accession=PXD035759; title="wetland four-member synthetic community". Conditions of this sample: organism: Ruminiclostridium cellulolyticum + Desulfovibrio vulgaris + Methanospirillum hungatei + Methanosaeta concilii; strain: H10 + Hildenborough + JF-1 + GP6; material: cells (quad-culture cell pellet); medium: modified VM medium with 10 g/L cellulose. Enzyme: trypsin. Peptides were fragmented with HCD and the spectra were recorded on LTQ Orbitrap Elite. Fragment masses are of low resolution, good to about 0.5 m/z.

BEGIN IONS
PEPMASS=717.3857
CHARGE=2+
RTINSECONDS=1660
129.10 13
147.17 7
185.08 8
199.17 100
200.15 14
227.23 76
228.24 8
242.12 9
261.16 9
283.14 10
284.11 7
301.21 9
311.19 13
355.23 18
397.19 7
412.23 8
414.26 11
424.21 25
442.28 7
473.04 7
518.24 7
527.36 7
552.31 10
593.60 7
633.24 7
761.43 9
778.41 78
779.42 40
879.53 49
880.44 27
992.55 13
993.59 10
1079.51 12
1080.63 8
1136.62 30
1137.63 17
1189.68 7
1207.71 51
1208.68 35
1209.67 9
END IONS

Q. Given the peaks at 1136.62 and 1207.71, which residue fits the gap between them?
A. Observed 71.09, residue mass 71.04, matched to alanine (A).

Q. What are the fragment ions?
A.
mz,ion
147.17,y1 +K
261.16,y2 +N
424.21,y3 +Y
552.31,y4 +Q
778.41,y6 +PE
879.53,y7 +T
992.55,y8 +I
1079.51,y9 +S
1136.62,y10 +G
1207.71,y11 +A
227.23,b2 +LL
355.23,b4 +AG
442.28,b5 +S
129.10,y1-H2O
761.43,y6-NH3
1189.68,y11-H2O
199.17,a2
414.26,a5
527.36,a6
779.42,y6 M+1
880.44,y7 M+1
1080.63,y9 M+1
1137.63,y10 M+1
1208.68,y11 M+1

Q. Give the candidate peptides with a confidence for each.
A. LLAGSITPEQYNK - secure, 99%

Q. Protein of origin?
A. Extracellular solute-binding protein family 1 (Ccel_1025, B8I9C7, Ruminiclostridium cellulolyticum), residues 423 to 435.

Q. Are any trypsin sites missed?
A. None were missed.